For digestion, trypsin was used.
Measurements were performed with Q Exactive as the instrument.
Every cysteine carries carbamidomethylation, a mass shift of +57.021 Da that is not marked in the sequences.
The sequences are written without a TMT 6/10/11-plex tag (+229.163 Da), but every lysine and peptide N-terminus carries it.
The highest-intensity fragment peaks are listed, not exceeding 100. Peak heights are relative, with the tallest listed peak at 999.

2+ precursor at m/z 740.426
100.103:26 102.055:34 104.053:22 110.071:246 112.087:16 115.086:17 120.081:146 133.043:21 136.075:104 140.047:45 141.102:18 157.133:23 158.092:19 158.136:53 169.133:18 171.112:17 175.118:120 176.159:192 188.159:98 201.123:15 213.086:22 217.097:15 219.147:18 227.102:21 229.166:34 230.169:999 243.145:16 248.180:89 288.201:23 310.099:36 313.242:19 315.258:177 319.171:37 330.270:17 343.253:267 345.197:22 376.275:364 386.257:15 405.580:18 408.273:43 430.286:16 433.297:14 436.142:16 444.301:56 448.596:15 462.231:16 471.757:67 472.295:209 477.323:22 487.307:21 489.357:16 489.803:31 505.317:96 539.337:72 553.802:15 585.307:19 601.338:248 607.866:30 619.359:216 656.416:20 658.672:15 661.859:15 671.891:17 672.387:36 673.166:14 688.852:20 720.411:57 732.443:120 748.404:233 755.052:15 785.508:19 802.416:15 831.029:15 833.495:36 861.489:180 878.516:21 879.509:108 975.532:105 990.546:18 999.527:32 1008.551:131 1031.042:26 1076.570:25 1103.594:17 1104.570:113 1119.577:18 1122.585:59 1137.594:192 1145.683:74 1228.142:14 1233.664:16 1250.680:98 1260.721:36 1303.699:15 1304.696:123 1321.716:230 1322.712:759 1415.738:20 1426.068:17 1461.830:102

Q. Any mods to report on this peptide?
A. No modifications to list.

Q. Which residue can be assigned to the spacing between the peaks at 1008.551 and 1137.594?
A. The peaks are 129.043 apart, matching glutamate (E) with residue mass 129.043.

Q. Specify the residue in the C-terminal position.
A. That is lysine (K).

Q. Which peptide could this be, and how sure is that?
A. LEEFLNEK, probability 0.99

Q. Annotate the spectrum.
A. 230.169 -> whole tag, 376.275 -> y_1, 343.253 -> b_1, 601.338 -> b_3, 748.404 -> b_4, 619.359 -> y_3, 472.295 -> b_2, 1137.594 -> y_7, 861.489 -> b_5, 315.258 -> a_1, 120.081 -> imm. F, 1008.551 -> y_6, 732.443 -> y_4, 1104.570 -> b_7, 879.509 -> y_5, 975.532 -> b_6, 505.317 -> y_2, 720.411 -> a_4, 444.301 -> a_2, 833.495 -> a_5, 102.055 -> imm. E, 487.307 -> y_2-H2O, 990.546 -> y_6-H2O, 1119.577 -> y_7-H2O

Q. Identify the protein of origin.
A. mitogen-activated protein kinase kinase (NEMVEDRAFT_v1g91949, A7RSF4), residues 21 to 28.

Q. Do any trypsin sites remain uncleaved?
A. There are none.

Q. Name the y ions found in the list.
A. y1, y2, y3, y4, y5, y6 and y7.

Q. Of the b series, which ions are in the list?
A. b1, b2, b3, b4, b5, b6 and b7.